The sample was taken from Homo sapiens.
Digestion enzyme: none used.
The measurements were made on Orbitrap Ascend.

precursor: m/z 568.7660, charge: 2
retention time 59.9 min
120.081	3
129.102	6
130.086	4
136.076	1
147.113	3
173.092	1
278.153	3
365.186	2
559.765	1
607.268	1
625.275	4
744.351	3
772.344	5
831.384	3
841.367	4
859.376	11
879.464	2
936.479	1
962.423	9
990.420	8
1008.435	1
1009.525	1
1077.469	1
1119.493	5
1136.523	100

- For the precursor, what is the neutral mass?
  Mass (neutral) 1135.517 Da, computed as (m/z − 1.00728) × 2.

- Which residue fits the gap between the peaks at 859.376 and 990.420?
  The two peaks differ by 131.044; this matches methionine (M), residue mass 131.040.

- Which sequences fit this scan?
  RSYMSFSMK - 99%

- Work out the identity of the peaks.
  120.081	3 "immonium F"
129.102	6 "y1-H2O"
130.086	4 "y1-NH3"
136.076	1 "immonium Y"
147.113	3 "y1"
173.092	1 "none"
278.153	3 "y2"
365.186	2 "y3"
559.765	1 "p-H2O^2"
607.268	1 "b5-H2O"
625.275	4 "b5"
744.351	3 "a6"
772.344	5 "b6"
831.384	3 "a7"
841.367	4 "b7-H2O"
859.376	11 "b7"
879.464	2 "none"
936.479	1 "none"
962.423	9 "a8"
990.420	8 "b8"
1008.435	1 "none"
1009.525	1 "none"
1077.469	1 "none"
1119.493	5 "none"
1136.523	100 "p"

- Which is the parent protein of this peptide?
  Protein FAM3D (FAM3D, Q96BQ1), residues 24 to 32.